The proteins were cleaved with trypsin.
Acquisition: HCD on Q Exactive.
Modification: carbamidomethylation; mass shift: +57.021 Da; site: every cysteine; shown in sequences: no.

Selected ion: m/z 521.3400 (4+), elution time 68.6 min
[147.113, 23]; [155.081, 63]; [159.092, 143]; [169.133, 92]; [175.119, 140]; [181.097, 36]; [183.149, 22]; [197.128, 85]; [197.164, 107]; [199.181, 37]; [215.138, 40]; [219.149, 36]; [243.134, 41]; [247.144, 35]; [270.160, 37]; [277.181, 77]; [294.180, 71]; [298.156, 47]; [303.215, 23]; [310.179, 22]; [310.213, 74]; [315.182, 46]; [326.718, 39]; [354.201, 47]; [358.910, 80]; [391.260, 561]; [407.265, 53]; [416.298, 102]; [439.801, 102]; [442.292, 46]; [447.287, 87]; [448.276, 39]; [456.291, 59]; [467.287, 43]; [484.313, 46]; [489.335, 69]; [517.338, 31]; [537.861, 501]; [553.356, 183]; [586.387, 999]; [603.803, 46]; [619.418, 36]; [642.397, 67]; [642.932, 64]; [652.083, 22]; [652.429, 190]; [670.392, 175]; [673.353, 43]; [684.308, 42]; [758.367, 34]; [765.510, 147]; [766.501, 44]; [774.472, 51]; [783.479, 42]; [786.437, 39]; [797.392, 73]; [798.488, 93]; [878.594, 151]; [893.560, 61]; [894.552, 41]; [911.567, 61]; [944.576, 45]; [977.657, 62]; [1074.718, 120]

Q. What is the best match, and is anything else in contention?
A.
#1 KIEIWKLPPVLLVHLKR [very strong, 99%]

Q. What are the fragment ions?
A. 586.387 y10++ | 391.260 y10+++ | 537.861 y9++ | 652.429 y5 | 553.356 y4 | 670.392 b5 | 878.594 y7 | 765.510 y6 | 159.092 W immonium | 175.119 y1 | 1074.718 y9 | 439.801 y7++ | 416.298 y3 | 798.488 b6 | 169.133 internal PV-CO | 447.287 b7-H2O++ | 197.128 internal PV | 358.910 y9+++ | 277.181 y4++ | 310.213 internal PVL | 294.180 internal PPV | 489.335 y8++ | 642.397 a5 | 642.932 y11++ | 977.657 y8 | 893.560 b7-H2O | 911.567 b7 | 456.291 b7++ | 407.265 internal LPPV | 354.201 b3-NH3 | 315.182 internal WK | 484.313 b4 | 467.287 b4-NH3 | 894.552 b7-NH3 | 243.134 internal IE | 215.138 internal IE-CO | 326.718 y5++ | 619.418 internal PPVLLV | 303.215 y2 | 652.083 y16+++

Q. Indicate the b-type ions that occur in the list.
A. b4, b5, b6 and b7.

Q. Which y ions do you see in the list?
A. y1, y2, y3, y4, y5, y6, y7, y8, y9, y10, y11 and y16.